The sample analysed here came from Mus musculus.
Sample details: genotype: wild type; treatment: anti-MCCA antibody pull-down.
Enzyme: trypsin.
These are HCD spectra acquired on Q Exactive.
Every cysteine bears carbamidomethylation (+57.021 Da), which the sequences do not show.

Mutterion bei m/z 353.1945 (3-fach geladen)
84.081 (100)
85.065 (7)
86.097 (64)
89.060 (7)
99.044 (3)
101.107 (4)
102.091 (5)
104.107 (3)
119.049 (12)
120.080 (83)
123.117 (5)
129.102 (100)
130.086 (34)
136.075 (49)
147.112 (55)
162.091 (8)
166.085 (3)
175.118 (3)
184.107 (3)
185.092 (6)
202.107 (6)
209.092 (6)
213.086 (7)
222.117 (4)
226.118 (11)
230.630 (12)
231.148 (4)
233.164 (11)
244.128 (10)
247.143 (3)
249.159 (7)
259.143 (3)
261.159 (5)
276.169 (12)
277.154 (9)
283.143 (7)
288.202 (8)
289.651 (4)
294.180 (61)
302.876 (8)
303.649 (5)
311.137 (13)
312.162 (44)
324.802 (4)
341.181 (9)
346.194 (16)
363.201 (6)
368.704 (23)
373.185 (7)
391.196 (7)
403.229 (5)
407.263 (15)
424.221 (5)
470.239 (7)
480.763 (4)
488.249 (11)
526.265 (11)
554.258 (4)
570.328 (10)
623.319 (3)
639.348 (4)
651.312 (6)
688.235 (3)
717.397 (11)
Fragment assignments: 84.081 -> immonium K-NH3, 86.097 -> immonium L/I, 101.107 -> immonium K, 120.080 -> immonium F, 129.102 -> y1-H2O, 130.086 -> y1-NH3, 136.075 -> immonium Y, 147.112 -> y1, 162.091 -> b3-H2O²⁺, 185.092 -> a2, 213.086 -> b2, 233.164 -> int. IF-CO, 244.128 -> int. DK, 261.159 -> int. IF, 276.169 -> y2-H2O, 277.154 -> y2-NH3, 283.143 -> int. FY-CO, 294.180 -> y2, 311.137 -> int. FY, 341.181 -> b3, 391.196 -> int. DKF, 407.263 -> y3, 424.221 -> int. FYI, 470.239 -> b4-H2O, 480.763 -> y7²⁺, 488.249 -> b4, 554.258 -> int. DKFY, 570.328 -> y4, 623.319 -> a5, 651.312 -> b5, 717.397 -> y5
Best candidate: PDKFYIFK
How sure: secure
PTMs: none
Formula: C54H76N10O12
Monoisotopic mass: 1056.5644 Da
Precursor error: -2.6 ppm
Intensity explained: 74%
From protein: Sarcalumenin (Srl, Q7TQ48)
Precursor neutral mass: 1056.562 Da